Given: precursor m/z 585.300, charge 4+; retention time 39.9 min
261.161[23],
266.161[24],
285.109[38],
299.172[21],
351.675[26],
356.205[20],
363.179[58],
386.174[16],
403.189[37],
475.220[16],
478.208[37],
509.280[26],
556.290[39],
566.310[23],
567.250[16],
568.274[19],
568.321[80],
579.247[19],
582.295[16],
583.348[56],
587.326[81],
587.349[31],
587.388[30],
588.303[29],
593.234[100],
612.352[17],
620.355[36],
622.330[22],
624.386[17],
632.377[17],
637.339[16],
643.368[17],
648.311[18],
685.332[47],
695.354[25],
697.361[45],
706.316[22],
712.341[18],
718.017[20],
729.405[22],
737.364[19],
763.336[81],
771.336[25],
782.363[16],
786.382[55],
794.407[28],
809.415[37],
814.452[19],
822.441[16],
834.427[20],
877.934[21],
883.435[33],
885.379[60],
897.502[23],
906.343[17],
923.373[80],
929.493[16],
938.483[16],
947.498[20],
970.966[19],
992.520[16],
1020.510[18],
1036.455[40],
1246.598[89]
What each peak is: {"b3": 299.172, "y3": 363.179, "y4": 478.208, "y5": 593.234, "y6": 706.316, "y7": 763.336, "b9-H2O": 809.415, "y15 2+": 834.427, "y16 2+": 877.934, "y8-NH3": 906.343, "y8": 923.373, "y18 2+": 970.966, "y19 2+": 1020.510, "y9": 1036.455, "y11": 1246.598}
Likeliest peptide: VAQVDASGVHKPLIC(+57.02)GLDDMGR (90%)
Modified residues: carbamidomethylation on C15
Molecular formula: C98H164N30O32S2
Monoisotopic mass: 2337.1569 Da
Matched intensity: 33%
Cleavages seen: 12 of 21
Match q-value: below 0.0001
Measured neutral mass: 2337.171 Da
Order not fixed by the main ion series: V1-Q3, D5-A6, G8-K11, P12-L13, M20-R22

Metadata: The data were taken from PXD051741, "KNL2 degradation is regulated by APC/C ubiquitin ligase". Species: Arabidopsis thaliana. Peptides were produced with trypsin as the protease. Analysis was carried out on maXis.